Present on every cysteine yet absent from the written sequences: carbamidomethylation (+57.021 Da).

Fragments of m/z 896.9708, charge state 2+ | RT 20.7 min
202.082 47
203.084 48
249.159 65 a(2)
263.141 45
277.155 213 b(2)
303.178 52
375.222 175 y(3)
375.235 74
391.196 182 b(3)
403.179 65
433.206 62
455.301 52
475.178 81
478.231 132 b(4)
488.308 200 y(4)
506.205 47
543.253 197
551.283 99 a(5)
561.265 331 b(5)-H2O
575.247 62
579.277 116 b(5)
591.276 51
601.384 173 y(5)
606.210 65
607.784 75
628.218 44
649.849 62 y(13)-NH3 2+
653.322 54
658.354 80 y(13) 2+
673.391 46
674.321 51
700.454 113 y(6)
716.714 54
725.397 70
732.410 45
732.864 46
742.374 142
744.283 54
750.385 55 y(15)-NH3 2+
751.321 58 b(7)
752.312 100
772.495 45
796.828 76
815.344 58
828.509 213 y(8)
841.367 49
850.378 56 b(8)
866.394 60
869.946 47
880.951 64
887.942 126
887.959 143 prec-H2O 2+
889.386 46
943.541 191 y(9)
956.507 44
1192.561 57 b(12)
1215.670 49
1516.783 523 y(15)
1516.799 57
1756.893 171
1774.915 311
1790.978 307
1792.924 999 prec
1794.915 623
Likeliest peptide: YLNSTGDVDGAVLILDK
Certainty: 0.99
Also possible: none found
Modified residues: none
Elemental formula: C79H129N19O28
Monoisotopic mass: 1791.9254 Da
Matched intensity: 52%
Cleavages seen: 11 of 16
Protein: Thioredoxin domain (Amuc_0147, B2ULU7)
Location: 264-280
Protein's organism: Akkermansia muciniphila
Observed mass: 1791.927 Da
Order not shown by the fragments: Y1-L2, G6-D7, G10-A11, L15-K17

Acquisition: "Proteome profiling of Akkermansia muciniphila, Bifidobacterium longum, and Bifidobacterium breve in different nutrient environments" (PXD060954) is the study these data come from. Organism of origin: Akkermansia muciniphila ATCC BAA-835. Experimental condition: strain: ATCC BAA-835; treatment: monoculture; medium: BHI base medium; material: cell pellet; time: 24 h. Digestion was done with trypsin. The spectra were recorded on timsTOF Pro.